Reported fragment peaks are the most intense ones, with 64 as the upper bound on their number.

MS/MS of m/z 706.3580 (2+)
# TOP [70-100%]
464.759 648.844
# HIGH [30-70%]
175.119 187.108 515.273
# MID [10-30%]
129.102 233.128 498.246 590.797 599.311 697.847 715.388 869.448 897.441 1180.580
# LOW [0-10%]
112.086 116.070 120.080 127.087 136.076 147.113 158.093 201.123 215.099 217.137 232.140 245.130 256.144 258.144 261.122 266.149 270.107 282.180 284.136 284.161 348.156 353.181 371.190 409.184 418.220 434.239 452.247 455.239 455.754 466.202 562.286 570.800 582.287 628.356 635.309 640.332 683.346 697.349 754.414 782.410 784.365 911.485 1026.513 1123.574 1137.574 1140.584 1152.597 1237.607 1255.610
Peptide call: DVGPDGRSIPWGR
How sure: firm, 99%
Modified residues: none; Error: +0.7 ppm; Stretches of unproven order: P4-D5, G6-R7
Interpreted peaks: 112.086 imm R-NH3; 158.093 y1-NH3+; 175.119 y1+; 187.108 a2+; 201.123 internal SI; 232.140 y2+; 270.107 internal GPD; 418.220 y3+; 455.754 y8-H2O++; 464.759 y8++; 498.246 y4-NH3+; 515.273 y4+; 562.286 y10-NH3++; 570.800 y10++; 599.311 y11++; 628.356 y5+; 640.332 y12-NH3++; 648.844 y12++; 697.349 p-H2O++; 697.847 p-NH3++; 715.388 y6+; 784.365 b8+; 869.448 a9+; 897.441 b9+; 911.485 y8-NH3+; 1026.513 y9-NH3+; 1123.574 y10-NH3+; 1140.584 y10+; 1180.580 b11+; 1237.607 b12+

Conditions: Sample details: run type: standard. The method of fragmentation was HCD. The peptides are synthetic standards.